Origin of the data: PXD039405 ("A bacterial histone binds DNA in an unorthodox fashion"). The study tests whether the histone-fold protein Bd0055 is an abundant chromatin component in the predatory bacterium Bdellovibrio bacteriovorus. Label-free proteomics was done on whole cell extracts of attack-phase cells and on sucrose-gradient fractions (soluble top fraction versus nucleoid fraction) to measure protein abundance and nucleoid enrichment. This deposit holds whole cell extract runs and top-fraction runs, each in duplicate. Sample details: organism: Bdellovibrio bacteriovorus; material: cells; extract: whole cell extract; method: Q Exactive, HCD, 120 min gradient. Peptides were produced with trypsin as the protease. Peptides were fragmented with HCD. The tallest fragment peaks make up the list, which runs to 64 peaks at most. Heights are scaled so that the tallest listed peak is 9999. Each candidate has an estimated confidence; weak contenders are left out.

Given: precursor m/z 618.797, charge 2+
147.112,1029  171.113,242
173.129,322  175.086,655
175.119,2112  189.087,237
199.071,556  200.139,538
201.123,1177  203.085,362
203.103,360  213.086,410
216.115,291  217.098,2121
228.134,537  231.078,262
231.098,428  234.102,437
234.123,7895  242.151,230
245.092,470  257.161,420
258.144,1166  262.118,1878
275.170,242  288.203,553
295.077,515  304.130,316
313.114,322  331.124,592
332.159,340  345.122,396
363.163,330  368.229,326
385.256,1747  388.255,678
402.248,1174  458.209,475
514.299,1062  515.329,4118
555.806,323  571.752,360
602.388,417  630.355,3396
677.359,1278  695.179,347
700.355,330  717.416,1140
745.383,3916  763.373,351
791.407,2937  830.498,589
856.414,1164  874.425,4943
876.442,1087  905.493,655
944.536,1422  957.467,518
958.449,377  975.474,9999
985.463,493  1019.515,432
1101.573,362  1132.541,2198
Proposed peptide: NFTEDDINLR - 0.99
Intensity explained: 59%
Bonds covered: 8 of 9
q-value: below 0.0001
Source protein: Zinc protease (B9G79_00390, A0A1Z3N3S6)
Taxon: Bdellovibrio bacteriovorus
Neutral mass: 1235.579 Da
Stretches of unproven order: N1-F2
Fragment assignments: 175.119 [y1]; 200.139 [internal-IN-28]; 203.103 [internal-TE-28]; 213.086 [internal-TE-18]; 228.134 [internal-IN]; 231.098 [internal-TE]; 234.123 [a2]; 245.092 [b2-17]; 262.118 [b2]; 288.203 [y2]; 363.163 [b3]; 402.248 [y3]; 515.329 [y4]; 630.355 [y5]; 745.383 [y6]; 856.414 [y7-18]; 874.425 [y7]; 957.467 [y8-18]; 958.449 [y8-17]; 975.474 [y8]
Looks chimeric with: DTNLNYEPLR/2 at m/z 617.81, with 331.124 [b3]; 385.256 [y3]; 514.299 [y4]; 677.359 [y5]; 791.407 [y6]